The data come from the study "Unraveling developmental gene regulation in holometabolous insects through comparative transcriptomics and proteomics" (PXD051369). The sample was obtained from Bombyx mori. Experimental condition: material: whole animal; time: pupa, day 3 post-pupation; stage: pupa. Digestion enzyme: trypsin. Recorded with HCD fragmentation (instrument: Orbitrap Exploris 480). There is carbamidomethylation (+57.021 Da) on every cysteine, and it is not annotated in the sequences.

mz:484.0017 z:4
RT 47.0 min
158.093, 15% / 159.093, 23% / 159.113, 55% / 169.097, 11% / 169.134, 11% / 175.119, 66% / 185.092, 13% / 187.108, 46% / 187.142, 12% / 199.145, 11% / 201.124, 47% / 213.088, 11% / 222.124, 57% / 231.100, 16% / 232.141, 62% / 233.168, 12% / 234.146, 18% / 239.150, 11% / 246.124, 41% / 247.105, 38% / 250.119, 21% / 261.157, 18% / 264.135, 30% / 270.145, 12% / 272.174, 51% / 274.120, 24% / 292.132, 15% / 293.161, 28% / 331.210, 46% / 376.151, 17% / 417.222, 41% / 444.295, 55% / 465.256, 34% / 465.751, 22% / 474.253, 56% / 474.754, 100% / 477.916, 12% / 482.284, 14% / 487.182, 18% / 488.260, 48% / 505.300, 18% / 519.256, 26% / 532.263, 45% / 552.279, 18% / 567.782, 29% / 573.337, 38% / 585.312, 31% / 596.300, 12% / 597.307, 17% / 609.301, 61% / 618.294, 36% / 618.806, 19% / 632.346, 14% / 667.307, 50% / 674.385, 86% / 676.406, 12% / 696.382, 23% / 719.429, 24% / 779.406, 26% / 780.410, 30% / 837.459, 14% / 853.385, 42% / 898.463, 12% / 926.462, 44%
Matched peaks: 175.119 y1, 609.301 b11-H2O++, 488.260 y4, 532.263 b9++, 926.462 b8, 417.222 y3, 585.312 y5, 567.782 b10++, 293.161 y5++, 597.307 b5, 158.093 y1-NH3, 898.463 a8, 239.150 b2-NH3
Top candidate: VRPEDDTIHATLPANQR
Estimated confidence: 0.99
Modifications: none
Chemical formula: C81H133N27O28
Calculated monoisotopic mass: 1931.9813 Da
Bonds covered: 8 of 16
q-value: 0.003
Species: Bombyx mori
Observed mass: 1931.978 Da
Peptide ends: one end was not made by the enzyme
Stretches of unproven order: V1-D5, D6-I8, T11-L12, N15-Q16